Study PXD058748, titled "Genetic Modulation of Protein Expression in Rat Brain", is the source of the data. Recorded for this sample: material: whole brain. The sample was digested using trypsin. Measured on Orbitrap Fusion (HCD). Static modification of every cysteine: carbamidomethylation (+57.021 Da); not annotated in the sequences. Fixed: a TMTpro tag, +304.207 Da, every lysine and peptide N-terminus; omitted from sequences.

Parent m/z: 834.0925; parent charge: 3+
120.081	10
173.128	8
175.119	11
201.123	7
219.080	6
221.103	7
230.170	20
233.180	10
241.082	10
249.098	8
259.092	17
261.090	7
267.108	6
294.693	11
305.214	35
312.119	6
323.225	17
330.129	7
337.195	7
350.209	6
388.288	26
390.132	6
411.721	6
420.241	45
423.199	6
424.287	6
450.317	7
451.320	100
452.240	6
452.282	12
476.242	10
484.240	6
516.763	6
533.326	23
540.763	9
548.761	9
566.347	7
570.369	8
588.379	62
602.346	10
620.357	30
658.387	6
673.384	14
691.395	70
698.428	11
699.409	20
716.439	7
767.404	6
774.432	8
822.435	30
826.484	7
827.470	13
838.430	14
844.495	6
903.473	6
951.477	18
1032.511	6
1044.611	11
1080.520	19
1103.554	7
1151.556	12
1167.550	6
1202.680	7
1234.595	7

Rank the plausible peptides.
1. DISAMEEAM(ox)SASLQQHK 99%

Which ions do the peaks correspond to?
- 173.128: internal IS-CO
- 201.123: internal IS
- 219.080: internal AM(ox)
- 241.082: internal EE-H2O
- 259.092: internal EE
- 261.090: internal ME
- 294.693: y2++
- 305.214: whole tag
- 312.119: internal EEA-H2O
- 330.129: internal EEA
- 350.209: y3-NH3++
- 390.132: internal MEE
- 420.241: b1
- 451.320: y1
- 533.326: b2
- 570.369: y2-H2O
- 588.379: y2
- 602.346: b3-H2O
- 620.357: b3
- 673.384: b4-H2O
- 691.395: b4
- 698.428: y3-H2O
- 699.409: y3-NH3
- 716.439: y3
- 822.435: b5
- 826.484: y4-H2O
- 827.470: y4-NH3
- 844.495: y4
- 951.477: b6
- 1032.511: y16-NH3++
- 1044.611: y6
- 1080.520: b7
- 1151.556: b8
- 1202.680: y8
- 1234.595: b9-CH4SO

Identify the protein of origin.
Exocyst complex component 4 (Exoc4, Q62824), residues 821 to 837.

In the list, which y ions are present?
y1, y2, y3, y4, y6 and y8.

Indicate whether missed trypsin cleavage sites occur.
No, none.